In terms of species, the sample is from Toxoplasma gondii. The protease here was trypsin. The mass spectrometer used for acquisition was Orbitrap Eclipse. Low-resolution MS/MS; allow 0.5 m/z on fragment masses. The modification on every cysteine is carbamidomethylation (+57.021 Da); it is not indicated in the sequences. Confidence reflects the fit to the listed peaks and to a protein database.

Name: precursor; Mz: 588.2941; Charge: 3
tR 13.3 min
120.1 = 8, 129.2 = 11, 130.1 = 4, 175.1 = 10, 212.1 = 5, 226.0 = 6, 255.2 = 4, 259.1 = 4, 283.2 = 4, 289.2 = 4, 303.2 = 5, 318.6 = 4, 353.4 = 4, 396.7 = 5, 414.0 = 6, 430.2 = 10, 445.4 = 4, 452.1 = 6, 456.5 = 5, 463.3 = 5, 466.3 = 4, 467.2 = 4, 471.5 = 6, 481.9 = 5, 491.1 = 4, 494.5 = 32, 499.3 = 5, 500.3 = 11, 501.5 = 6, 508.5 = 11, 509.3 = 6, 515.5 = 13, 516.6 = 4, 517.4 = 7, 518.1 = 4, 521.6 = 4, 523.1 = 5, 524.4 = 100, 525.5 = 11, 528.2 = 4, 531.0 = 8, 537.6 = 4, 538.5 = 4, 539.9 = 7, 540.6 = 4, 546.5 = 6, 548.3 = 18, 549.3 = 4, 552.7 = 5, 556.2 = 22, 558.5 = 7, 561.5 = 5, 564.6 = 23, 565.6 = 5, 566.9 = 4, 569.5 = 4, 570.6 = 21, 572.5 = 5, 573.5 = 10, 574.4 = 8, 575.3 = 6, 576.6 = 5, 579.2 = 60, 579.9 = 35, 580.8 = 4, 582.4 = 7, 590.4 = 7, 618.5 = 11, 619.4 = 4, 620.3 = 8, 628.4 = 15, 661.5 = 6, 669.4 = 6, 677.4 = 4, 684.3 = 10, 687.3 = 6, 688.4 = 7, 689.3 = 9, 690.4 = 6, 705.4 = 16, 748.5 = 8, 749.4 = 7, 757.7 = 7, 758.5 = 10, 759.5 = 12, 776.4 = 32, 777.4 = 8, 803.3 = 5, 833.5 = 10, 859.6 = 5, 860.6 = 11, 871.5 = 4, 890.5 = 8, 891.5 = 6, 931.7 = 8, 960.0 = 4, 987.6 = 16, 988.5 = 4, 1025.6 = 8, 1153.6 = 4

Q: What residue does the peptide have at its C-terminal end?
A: Arginine, symbol R.

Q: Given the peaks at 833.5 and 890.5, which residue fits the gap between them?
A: The difference is 57.0, which corresponds to glycine (G), residue mass 57.0.

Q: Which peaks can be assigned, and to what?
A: 129.2 [a1] | 175.1 [y1] | 430.2 [y4 or b4] | 494.5 [y11++ or b11++] | 500.3 [y5-NH3] | 517.4 [y5] | 564.6 [b13-H2O++ or y13-H2O++] | 573.5 [y13++ or b13++] | 618.5 [y6 or b6] | 689.3 [b7] | 705.4 [y7] | 758.5 [b8-H2O or y8-H2O] | 776.4 [y8 or b8] | 833.5 [y9] | 890.5 [y10] | 987.6 [y11 or b11]

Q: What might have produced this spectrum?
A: {"RVSSTSASPGGASTSSPAR": "secure, 99%"}

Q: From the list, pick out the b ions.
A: b7.

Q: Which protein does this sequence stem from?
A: Uncharacterized protein (TGME49_225690, S8G5U5), residues 848 to 866.

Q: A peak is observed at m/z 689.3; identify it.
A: m/z 689.3 is b7: the first 7 residues (RVSSTSA), charge 1+.